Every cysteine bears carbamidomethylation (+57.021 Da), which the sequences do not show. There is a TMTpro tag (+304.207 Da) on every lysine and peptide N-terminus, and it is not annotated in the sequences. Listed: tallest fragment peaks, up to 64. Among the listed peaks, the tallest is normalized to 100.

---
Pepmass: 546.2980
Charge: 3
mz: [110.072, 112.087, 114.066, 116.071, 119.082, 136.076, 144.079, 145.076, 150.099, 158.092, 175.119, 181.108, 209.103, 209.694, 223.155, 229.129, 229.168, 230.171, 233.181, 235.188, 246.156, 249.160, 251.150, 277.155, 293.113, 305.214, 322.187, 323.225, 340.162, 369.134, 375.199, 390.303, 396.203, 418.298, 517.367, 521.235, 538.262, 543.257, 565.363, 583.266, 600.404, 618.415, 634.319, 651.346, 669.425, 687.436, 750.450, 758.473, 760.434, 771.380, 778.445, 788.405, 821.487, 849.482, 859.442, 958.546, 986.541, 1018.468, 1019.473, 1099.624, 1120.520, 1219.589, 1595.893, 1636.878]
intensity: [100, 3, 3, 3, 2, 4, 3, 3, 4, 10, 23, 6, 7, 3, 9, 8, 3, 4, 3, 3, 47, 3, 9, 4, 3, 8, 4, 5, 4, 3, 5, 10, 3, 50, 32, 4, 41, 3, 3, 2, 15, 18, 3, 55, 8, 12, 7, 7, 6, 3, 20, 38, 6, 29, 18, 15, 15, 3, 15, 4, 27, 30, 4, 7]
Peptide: IVTCAHLYEAR
P(correct): 99%
Modifications: only the fixed ones | Chemical formula: C66[13C]7H118N18[15N]2O20S | Calculated mass: 1635.8728 Da | Precursor mass error: -0.4 ppm | Explained intensity: 90% | Backbone bonds with an ion: 10 of 10 | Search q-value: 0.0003 | Protein's organism: Python bivittatus | Neutral mass: 1635.872 Da | Residues whose order the peaks leave open: none
Assignments:
ion	m/z
H immonium	110.072
R-NH3 immonium	112.087
Y immonium	136.076
y(1)-NH3+	158.092
y(1)+	175.119
internal AH-CO	181.108
internal AH	209.103
internal HL-CO	223.155
y(2)-NH3+	229.129
y(2)+	246.156
internal LY-CO	249.160
internal HL	251.150
internal LY	277.155
internal YE	293.113
cleaved tag	305.214
internal AHL	322.187
internal CAH	369.134
y(3)+	375.199
a(1)+	390.303
b(1)+	418.298
b(2)+	517.367
y(4)-NH3+	521.235
y(4)+	538.262
internal HLYE	543.257
b(3)-H2O+	600.404
b(3)+	618.415
y(5)-NH3+	634.319
y(5)+	651.346
a(4)+	750.450
b(4)-H2O+	760.434
y(6)-NH3+	771.380
b(4)+	778.445
y(6)+	788.405
a(5)+	821.487
b(5)+	849.482
y(7)+	859.442
a(6)+	958.546
b(6)+	986.541
y(8)+	1019.473
b(7)+	1099.624
y(9)+	1120.520
y(10)+	1219.589
parent+	1636.878

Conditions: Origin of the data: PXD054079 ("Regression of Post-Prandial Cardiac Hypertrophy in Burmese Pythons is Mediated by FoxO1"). The biological material was derived from Python bivittatus. Conditions of this sample: material: heart ventricle tissue; mixed: pooled feeding timepoints (TMT multiplex). The peptides result from digestion with trypsin. The instrument was Q Exactive HF-X. The peak lists were processed by MaxQuant, which moves fragments of known charge to their 1+ m/z.